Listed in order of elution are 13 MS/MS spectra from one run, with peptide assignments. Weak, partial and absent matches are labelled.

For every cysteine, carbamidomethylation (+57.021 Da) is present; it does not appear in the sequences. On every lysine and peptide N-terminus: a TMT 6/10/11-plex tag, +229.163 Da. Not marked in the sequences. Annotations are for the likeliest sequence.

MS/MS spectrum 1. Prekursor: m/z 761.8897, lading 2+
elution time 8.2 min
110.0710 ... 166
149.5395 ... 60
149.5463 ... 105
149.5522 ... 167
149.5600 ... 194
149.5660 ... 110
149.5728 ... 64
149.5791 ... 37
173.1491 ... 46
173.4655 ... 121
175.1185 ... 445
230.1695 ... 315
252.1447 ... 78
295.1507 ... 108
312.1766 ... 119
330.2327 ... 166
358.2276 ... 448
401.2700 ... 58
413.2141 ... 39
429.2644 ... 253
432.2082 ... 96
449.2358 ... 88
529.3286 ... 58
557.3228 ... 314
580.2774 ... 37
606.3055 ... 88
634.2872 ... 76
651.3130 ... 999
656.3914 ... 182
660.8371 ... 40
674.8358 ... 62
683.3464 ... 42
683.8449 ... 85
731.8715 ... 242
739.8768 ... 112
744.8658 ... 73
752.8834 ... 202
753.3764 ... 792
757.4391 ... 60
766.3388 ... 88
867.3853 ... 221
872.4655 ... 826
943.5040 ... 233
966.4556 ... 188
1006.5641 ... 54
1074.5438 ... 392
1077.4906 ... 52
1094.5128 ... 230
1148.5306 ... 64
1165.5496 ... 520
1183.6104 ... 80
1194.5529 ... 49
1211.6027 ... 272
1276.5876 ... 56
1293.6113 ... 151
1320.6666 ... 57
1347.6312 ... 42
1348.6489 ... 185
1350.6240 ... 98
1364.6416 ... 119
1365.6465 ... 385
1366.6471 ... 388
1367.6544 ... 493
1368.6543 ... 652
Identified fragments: 175.1185: y1, 312.1766: y2, 449.2358: y3, 580.2774: y4, 651.3130: y5, 766.3388: y6, 867.3853: y7, 966.4556: y8, 1094.5128: y9, 1165.5496: y10, 358.2276: b1, 429.2644: b2, 557.3228: b3, 656.3914: b4, 757.4391: b5, 872.4655: b6, 943.5040: b7, 1074.5438: b8, 1211.6027: b9, 606.3055: b9^2, 1348.6489: b10, 674.8358: b10^2, 295.1507: y2-NH3, 432.2082: y3-NH3, 634.2872: y5-NH3, 1077.4906: y9-NH3, 1148.5306: y10-NH3, 330.2327: a1, 401.2700: a2, 529.3286: a3, 1183.6104: a9, 1320.6666: a10, 752.8834: precursor-H2O^2, 753.3764: precursor-NH3^2, 110.0710: H immonium, 230.1695: tag ion
Assignment: QAQVTDAMHHR - 99%
Mods: only the fixed ones
Formula: C60[13C]4H104N21[15N]O19S
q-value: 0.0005
From protein: 5-methyltetrahydropteroyltriglutamate--homocysteine S-methyltransferase (CTHT_0023250, G0S4R4)
Species: Chaetomium thermophilum
Neutral mass: 1521.765 Da

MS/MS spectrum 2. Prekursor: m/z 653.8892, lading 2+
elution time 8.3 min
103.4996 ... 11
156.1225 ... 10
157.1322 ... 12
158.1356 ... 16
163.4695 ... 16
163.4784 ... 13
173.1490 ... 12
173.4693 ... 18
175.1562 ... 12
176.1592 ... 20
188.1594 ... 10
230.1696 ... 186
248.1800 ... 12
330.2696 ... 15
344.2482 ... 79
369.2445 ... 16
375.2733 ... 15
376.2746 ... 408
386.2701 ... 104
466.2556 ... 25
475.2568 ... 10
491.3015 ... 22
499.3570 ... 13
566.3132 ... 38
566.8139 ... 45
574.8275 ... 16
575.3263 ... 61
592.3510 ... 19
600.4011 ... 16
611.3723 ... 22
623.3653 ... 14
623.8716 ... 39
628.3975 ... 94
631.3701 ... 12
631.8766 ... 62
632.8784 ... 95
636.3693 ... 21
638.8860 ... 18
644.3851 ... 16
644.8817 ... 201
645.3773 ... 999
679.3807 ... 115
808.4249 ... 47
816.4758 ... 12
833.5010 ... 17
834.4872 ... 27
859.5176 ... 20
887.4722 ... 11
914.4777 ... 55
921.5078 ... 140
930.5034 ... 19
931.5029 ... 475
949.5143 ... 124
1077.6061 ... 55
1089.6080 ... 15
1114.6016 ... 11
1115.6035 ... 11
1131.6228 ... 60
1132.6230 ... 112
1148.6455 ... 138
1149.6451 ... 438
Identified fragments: 376.2746: y1, 491.3015: y2, 592.3510: y3, 679.3807: y4, 808.4249: y5, 921.5078: y6, 386.2701: b1, 499.3570: b2, 628.3975: b3, 816.4758: b5, 931.5029: b6, 466.2556: b6^2, 575.3263: y3-NH3, 611.3723: b3-NH3, 914.4777: b6-NH3, 600.4011: a3, 644.8817: precursor-H2O^2, 645.3773: precursor-NH3^2, 230.1696: tag ion
Assignment: RIESTDK - 99%
Mods: only the fixed ones
Formula: C50[13C]8H101N13[15N]2O18
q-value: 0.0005
From protein: Putative heat shock protein (CTHT_0042100, G0SAF6)
Species: Chaetomium thermophilum
Neutral mass: 1305.764 Da

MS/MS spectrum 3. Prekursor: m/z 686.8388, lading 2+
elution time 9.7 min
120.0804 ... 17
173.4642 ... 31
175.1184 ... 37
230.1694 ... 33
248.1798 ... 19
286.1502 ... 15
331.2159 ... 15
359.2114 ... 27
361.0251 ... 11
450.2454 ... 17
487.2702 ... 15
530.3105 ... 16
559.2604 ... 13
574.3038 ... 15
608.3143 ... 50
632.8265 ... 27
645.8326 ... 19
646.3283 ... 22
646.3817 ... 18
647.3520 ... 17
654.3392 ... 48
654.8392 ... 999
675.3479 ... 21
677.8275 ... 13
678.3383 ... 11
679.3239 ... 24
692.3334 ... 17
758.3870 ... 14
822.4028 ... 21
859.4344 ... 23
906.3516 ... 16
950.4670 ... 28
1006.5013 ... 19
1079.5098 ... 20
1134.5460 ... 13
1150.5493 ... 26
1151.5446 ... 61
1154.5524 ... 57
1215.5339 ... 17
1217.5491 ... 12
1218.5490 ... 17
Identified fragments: 175.1184: y1, 450.2454: y3, 359.2114: b1, 487.2702: b2, 574.3038: b3, 675.3479: b4, 286.1502: y2-NH3, 822.4028: y7-CH4SO, 950.4670: y8-CH4SO, 758.3870: b5-CH4SO, 859.4344: b6-CH4SO, 1006.5013: b7-CH4SO, 331.2159: a1, 647.3520: a4, 654.8392: precursor-CH4SO^2, 677.8275: precursor-H2O^2, 120.0804: F immonium, 230.1694: tag ion
Assignment: EQSTM(+15.99)TFQR - 90%
Mods: oxidation on M5
Formula: C54[13C]4H94N15[15N]O20S
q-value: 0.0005
From protein: LsmAD domain-containing protein (CTHT_0015730, G0S224)
Species: Chaetomium thermophilum
Neutral mass: 1371.663 Da

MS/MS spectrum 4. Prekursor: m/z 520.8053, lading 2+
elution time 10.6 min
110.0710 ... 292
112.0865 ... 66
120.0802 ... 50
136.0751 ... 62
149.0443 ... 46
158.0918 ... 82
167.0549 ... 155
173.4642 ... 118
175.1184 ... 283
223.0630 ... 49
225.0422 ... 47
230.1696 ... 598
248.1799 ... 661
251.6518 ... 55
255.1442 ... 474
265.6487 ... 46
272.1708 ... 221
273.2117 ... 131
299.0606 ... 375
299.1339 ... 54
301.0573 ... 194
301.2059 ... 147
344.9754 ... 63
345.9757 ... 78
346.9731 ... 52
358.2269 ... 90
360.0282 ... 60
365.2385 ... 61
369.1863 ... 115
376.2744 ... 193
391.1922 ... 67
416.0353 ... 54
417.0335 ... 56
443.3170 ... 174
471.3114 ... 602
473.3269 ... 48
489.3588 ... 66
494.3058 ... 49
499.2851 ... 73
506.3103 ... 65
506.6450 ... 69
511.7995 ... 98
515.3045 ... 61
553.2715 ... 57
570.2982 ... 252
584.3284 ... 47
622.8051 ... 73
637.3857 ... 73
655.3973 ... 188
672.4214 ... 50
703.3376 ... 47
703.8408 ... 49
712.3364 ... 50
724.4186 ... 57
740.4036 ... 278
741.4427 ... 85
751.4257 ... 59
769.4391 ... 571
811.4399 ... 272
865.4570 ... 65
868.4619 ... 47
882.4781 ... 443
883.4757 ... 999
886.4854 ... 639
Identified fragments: 175.1184: y1, 272.1708: y2, 570.2982: y5, 740.4036: y7, 301.2059: b1, 358.2269: b2, 471.3114: b3, 655.3973: b5, 769.4391: b6, 158.0918: y1-NH3, 255.1442: y2-NH3, 369.1863: y3-NH3, 553.2715: y5-NH3, 637.3857: b5-H2O, 751.4257: b6-H2O, 273.2117: a1, 443.3170: a3, 741.4427: a6, 511.7995: precursor-H2O^2, 299.1339: int(PSN), 112.0865: R-NH3 immonium, 230.1696: tag ion
Assignment: AGLPSNPR - 80% / another sequence or form - 20%
Neutral mass: 1039.596 Da

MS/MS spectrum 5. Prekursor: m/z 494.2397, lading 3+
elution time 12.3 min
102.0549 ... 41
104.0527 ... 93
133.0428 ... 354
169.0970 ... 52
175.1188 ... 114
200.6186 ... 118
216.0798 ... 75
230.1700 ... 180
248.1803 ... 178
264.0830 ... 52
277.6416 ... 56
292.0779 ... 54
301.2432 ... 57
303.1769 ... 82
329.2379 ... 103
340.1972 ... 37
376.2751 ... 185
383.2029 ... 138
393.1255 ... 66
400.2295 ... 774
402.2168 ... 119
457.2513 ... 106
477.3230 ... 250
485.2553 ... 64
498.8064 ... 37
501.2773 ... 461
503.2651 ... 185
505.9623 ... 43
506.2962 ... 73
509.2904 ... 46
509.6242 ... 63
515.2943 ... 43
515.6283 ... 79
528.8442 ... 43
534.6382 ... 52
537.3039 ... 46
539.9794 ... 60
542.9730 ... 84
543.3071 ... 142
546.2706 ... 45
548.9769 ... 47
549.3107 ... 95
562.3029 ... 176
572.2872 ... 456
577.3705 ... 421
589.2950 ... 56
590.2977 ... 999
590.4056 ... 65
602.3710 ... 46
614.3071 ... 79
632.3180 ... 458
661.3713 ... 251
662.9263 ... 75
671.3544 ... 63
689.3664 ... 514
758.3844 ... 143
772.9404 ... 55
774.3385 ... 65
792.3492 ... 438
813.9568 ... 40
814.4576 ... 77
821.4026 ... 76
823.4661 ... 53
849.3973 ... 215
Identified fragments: 175.1188: y1, 303.1769: y3, 400.2295: y4, 200.6186: y4^2, 501.2773: y5, 632.3180: y6, 792.3492: y7, 402.2168: b2, 503.2651: b3, 590.2977: b4, 689.3664: b5, 849.3973: b6, 383.2029: y4-NH3, 614.3071: y6-H2O, 774.3385: y7-H2O, 485.2553: b3-H2O, 572.2872: b4-H2O, 671.3544: b5-H2O, 562.3029: a4, 661.3713: a5, 821.4026: a6, 169.0970: int(PA), 264.0830: int(CM-CO), 292.0779: int(CM), 393.1255: int(CMT), 104.0527: M immonium, 133.0428: C(cam) immonium, 230.1700: tag ion
Assignment: GDTSVCMTPAGR - 99%
Mods: only the fixed ones
Formula: C56[13C]4H102N17[15N]O21S2
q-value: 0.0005
From protein: Uncharacterized protein (CTHT_0013180, G0S1D2)
Species: Chaetomium thermophilum
Neutral mass: 1479.697 Da

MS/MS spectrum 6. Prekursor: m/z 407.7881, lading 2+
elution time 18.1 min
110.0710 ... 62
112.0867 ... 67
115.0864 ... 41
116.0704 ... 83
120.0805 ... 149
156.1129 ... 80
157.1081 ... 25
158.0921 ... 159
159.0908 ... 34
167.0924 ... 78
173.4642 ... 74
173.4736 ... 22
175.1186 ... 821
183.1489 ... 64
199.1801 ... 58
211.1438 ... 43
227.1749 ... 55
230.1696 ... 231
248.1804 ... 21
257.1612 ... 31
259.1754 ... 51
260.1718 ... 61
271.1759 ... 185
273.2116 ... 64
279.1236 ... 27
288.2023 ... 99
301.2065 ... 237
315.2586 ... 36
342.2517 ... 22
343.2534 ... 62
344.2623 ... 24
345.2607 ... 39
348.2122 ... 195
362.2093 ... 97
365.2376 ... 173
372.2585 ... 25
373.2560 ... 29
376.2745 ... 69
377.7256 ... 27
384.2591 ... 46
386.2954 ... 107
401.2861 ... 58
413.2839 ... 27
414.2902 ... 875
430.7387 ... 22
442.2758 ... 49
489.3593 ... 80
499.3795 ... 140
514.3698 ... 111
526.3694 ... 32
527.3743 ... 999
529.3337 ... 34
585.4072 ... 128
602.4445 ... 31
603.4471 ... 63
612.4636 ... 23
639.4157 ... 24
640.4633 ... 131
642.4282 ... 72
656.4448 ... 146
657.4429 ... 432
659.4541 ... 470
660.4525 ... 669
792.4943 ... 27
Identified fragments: -
Assignment: no confident match
Neutral mass: 813.562 Da

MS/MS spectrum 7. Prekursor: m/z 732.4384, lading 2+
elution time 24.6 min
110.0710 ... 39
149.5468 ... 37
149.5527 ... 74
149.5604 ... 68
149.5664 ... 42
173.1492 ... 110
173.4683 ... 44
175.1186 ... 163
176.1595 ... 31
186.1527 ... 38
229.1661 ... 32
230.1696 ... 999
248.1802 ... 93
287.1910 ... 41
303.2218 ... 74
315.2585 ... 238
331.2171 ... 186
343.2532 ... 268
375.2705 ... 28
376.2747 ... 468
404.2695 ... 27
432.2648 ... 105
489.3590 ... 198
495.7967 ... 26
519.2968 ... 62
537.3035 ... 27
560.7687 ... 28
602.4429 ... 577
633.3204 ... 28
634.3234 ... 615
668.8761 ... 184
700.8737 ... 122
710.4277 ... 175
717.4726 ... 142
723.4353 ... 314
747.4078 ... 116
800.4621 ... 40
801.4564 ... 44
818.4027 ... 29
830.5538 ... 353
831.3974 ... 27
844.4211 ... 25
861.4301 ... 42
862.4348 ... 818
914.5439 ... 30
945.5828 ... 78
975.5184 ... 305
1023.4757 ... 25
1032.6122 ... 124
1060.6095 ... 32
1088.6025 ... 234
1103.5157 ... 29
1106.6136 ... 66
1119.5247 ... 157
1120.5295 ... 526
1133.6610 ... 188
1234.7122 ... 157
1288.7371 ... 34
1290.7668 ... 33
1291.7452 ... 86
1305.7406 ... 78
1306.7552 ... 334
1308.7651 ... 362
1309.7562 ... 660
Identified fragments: 376.2747: y1, 489.3590: y2, 602.4429: y3, 717.4726: y4, 830.5538: y5, 945.5828: y6, 1032.6122: y7, 1133.6610: y8, 331.2171: b1, 432.2648: b2, 519.2968: b3, 634.3234: b4, 747.4078: b5, 862.4348: b6, 975.5184: b7, 1088.6025: b8, 844.4211: b6-H2O, 303.2218: a1, 404.2695: a2, 1060.6095: a8, 723.4353: precursor-H2O^2, 230.1696: tag ion
Assignment: TTSDLDLLK - 99%
Mods: only the fixed ones
Formula: C59[13C]8H116N12[15N]2O21
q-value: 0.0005
From protein: C2H2-type domain-containing protein (CTHT_0063690, G0SEG7)
Species: Chaetomium thermophilum
Neutral mass: 1462.862 Da

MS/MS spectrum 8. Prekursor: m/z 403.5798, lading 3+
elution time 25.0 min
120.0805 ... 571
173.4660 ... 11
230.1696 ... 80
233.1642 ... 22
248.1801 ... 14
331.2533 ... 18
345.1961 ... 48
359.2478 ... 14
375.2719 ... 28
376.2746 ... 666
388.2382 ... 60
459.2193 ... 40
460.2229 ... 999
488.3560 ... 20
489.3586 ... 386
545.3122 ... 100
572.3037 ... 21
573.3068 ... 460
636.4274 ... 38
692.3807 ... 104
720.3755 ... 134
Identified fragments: -
Assignment: unidentified
Neutral mass: 1207.718 Da

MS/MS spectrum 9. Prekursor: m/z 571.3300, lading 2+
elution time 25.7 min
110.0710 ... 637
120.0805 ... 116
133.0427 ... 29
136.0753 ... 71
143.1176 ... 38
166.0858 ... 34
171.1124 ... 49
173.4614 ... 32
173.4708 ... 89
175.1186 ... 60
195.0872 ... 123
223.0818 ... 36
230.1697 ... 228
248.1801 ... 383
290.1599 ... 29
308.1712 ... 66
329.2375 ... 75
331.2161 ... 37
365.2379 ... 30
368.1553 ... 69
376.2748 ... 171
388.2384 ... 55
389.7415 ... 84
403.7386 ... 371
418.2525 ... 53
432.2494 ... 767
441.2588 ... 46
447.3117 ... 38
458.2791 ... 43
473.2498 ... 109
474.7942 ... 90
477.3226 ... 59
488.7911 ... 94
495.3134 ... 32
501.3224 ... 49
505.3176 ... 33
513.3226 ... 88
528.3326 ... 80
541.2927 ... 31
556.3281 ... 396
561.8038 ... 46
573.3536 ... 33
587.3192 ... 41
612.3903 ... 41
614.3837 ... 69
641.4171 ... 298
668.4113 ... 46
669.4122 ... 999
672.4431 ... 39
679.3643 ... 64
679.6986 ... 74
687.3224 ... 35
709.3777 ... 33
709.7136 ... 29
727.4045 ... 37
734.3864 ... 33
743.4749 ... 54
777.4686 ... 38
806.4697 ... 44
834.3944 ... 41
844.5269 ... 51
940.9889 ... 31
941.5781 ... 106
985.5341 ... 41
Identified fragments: -
Assignment: none found
Neutral mass: 1140.645 Da

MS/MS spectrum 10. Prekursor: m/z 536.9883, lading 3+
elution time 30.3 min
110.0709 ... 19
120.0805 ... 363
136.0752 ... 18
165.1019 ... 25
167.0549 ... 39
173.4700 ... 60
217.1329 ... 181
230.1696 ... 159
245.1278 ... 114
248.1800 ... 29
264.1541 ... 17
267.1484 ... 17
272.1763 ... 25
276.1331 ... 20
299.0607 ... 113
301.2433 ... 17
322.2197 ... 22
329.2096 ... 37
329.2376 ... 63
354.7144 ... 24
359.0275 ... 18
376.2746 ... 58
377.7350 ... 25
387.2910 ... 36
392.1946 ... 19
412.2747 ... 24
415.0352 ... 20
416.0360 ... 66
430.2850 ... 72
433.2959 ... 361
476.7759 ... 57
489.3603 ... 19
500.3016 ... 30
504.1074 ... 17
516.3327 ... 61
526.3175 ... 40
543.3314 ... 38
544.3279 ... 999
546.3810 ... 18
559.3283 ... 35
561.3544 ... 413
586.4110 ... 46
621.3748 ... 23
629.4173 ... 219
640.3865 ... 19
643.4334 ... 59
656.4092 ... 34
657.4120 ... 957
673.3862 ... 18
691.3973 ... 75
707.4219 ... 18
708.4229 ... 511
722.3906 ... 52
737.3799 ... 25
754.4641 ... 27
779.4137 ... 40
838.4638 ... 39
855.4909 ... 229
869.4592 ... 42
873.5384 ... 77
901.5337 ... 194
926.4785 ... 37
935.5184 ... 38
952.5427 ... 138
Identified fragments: -
Assignment: unassigned
Neutral mass: 1607.943 Da

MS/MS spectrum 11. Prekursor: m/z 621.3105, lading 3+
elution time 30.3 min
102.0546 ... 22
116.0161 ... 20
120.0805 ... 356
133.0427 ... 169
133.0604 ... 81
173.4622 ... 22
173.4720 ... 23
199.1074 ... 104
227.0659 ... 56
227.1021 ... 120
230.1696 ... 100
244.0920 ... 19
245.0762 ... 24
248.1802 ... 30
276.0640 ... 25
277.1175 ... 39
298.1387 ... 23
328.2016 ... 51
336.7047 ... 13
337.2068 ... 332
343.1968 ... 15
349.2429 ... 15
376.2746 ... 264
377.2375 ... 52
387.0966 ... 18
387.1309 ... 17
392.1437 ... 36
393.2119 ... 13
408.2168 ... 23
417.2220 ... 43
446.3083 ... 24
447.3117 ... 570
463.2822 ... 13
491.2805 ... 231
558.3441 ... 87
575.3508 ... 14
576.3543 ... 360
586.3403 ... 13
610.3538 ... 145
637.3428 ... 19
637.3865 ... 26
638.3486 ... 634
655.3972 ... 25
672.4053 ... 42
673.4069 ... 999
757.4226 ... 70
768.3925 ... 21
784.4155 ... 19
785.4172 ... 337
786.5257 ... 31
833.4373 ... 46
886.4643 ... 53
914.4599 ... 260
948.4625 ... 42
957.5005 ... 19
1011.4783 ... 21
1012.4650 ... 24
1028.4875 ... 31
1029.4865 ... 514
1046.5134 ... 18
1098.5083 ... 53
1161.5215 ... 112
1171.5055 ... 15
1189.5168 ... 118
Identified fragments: 376.2746: y1, 447.3117: y2, 576.3543: y3, 673.4069: y4, 337.2068: y4^2, 833.4373: y5, 417.2220: y5^2, 948.4625: y6, 377.2375: b1, 491.2805: b2, 638.3486: b3, 785.4172: b4, 914.4599: b5, 1029.4865: b6, 1189.5168: b7, 558.3441: y3-H2O, 655.3972: y4-H2O, 328.2016: y4-H2O^2, 408.2168: y5-H2O^2, 768.3925: b4-NH3, 1011.4783: b6-H2O, 1012.4650: b6-NH3, 1171.5055: b7-H2O, 349.2429: a1, 463.2822: a2, 610.3538: a3, 757.4226: a4, 886.4643: a5, 1161.5215: a7, 199.1074: int(PE-CO), 227.0659: int(ED-H2O), 227.1021: int(PE), 245.0762: int(ED), 276.0640: int(DC), 277.1175: int(FE), 298.1387: int(PEA), 387.1309: int(CPE), 392.1437: int(FED), 102.0546: E immonium, 120.0805: F immonium, 133.0427: C(cam) immonium, 230.1696: tag ion
Assignment: FNFFEDCPEAK - 99%
Mods: only the fixed ones
Formula: C80[13C]8H126N16[15N]2O24S
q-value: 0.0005
From protein: T-complex protein 1 subunit eta (CTHT_0018870, G0S2X8)
Species: Chaetomium thermophilum
Neutral mass: 1860.910 Da

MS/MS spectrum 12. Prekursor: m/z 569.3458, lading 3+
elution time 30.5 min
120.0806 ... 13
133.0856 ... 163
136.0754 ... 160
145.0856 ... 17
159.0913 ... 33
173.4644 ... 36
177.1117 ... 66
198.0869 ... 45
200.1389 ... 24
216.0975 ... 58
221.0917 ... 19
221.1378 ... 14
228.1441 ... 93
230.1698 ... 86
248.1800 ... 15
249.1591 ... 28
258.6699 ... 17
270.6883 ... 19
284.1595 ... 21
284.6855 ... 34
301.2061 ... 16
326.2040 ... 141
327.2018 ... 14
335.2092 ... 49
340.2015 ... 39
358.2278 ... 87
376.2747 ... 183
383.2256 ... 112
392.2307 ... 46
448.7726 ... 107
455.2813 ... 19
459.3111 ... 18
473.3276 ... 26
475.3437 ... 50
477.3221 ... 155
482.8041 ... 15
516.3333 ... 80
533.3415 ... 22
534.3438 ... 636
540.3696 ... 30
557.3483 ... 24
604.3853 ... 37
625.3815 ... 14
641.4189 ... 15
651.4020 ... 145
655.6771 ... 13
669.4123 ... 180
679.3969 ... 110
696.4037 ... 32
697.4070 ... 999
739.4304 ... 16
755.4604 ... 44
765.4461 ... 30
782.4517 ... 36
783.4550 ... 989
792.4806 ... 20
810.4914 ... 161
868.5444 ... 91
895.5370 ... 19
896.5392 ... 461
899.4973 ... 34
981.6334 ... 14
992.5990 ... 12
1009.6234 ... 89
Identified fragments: 376.2747: y1, 477.3221: y2, 534.3438: y3, 697.4070: y4, 810.4914: y5, 301.2061: b1, 358.2278: b2, 455.2813: b3, 669.4123: b5, 783.4550: b6, 896.5392: b7, 1009.6234: b8, 459.3111: y2-H2O, 516.3333: y3-H2O, 258.6699: y3-H2O^2, 679.3969: y4-H2O, 340.2015: y4-H2O^2, 792.4806: y5-H2O, 651.4020: b5-H2O, 765.4461: b6-H2O, 992.5990: b8-NH3, 641.4189: a5, 755.4604: a6, 868.5444: a7, 981.6334: a8, 198.0869: int(TN-H2O), 216.0975: int(TN), 221.0917: int(YG), 136.0754: Y immonium, 230.1698: tag ion
Assignment: AGPLTNLIYGTK - 99%
Mods: only the fixed ones
Formula: C73[13C]8H134N16[15N]2O21
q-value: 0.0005
From protein: NIPSNAP domain-containing protein (CTHT_0010700, G0S0N9)
Species: Chaetomium thermophilum
Neutral mass: 1705.016 Da

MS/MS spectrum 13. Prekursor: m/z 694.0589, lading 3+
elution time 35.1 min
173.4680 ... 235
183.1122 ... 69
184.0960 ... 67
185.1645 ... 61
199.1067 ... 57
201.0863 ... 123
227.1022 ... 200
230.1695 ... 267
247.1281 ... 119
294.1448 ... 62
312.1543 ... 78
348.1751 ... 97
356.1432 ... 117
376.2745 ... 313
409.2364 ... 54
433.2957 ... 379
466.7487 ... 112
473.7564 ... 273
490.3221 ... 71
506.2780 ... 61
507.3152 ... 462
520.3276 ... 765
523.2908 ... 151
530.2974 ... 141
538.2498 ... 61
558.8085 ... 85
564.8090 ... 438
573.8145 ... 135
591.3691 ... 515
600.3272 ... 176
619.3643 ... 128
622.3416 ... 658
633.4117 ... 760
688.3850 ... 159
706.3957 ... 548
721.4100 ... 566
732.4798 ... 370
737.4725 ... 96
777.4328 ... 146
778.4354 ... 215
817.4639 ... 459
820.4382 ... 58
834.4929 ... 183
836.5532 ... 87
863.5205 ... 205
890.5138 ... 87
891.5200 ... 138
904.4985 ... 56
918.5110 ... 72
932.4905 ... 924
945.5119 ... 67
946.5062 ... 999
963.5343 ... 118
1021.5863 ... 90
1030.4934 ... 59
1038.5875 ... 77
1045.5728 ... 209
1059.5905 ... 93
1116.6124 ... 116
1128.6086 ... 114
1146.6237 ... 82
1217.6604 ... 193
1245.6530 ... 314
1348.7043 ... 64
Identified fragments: 376.2745: y1, 507.3152: y2, 622.3416: y3, 721.4100: y4, 834.4929: y5, 963.5343: y6, 506.2780: b2, 619.3643: b3, 706.3957: b4, 932.4905: b6, 1045.5728: b7, 1116.6124: b8, 1245.6530: b9, 817.4639: y5-NH3, 409.2364: y5-NH3^2, 946.5062: y6-NH3, 473.7564: y6-NH3^2, 778.4354: y12-H2O^2, 688.3850: b4-H2O, 591.3691: a3, 904.4985: a6, 1217.6604: a9, 199.1067: int(PE-CO), 201.0863: int(AE), 227.1022: int(PE), 230.1695: tag ion
Assignment: FELSPELAEIVDMK as its M+1 isotope - 90%
Mods: only the fixed ones
Formula: C89[13C]8H157N17[15N]2O28S
Neutral mass: 2079.155 Da (M+1 peak)

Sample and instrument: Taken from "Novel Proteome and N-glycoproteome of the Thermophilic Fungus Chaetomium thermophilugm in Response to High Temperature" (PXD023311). The sample material stems from Thermochaetoides thermophila. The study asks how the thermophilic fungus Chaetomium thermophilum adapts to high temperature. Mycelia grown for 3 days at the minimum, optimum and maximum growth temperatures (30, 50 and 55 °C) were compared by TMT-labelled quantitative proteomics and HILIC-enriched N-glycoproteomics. Experimental condition: strain: CGMCC 3.17990; material: mycelium; medium: CCM medium; time: 3 days growth; temperature: 30, 50 and 55 °C mixed in one TMT set; fraction: 16. Digestion protease: trypsin. Acquisition: HCD on Q Exactive Plus.